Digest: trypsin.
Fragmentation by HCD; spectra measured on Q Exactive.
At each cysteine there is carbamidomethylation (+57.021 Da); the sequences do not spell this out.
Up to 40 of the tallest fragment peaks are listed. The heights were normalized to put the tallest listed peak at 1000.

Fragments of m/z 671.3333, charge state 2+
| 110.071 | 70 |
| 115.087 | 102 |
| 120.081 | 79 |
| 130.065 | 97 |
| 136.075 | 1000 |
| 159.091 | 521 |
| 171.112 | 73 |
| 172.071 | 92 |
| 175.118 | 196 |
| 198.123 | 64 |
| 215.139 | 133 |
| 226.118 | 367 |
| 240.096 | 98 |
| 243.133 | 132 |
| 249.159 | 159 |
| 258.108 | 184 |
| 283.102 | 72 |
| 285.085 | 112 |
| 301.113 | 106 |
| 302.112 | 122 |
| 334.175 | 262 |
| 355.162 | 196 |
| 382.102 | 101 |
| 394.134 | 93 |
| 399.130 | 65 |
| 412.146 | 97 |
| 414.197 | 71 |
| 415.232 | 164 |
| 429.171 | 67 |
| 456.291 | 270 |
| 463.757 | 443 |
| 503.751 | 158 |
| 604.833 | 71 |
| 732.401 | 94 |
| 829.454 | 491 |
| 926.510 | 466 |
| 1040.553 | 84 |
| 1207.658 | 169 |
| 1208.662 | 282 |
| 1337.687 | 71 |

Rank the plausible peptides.
WDNPPFEPAIR
Conf.: 99%

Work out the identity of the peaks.
159.091 Imm-W; 829.454 y_7; 926.510 y_8; 463.757 y_8++; 456.291 y_4; 175.118 y_1; 415.232 y_7++; 302.112 b_2; 732.401 y_6; 1040.553 y_9; 120.081 Imm-F; 399.130 b_3-NH3

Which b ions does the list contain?
b2.

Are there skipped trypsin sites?
No missed cleavages.

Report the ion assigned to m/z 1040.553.
You are looking at y_9 at m/z 1040.553, which corresponds to the last 9 residues (NPPFEPAIR), charge 1+.

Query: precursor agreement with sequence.
We calculate m/z 671.3329, so the error is +0.5 ppm.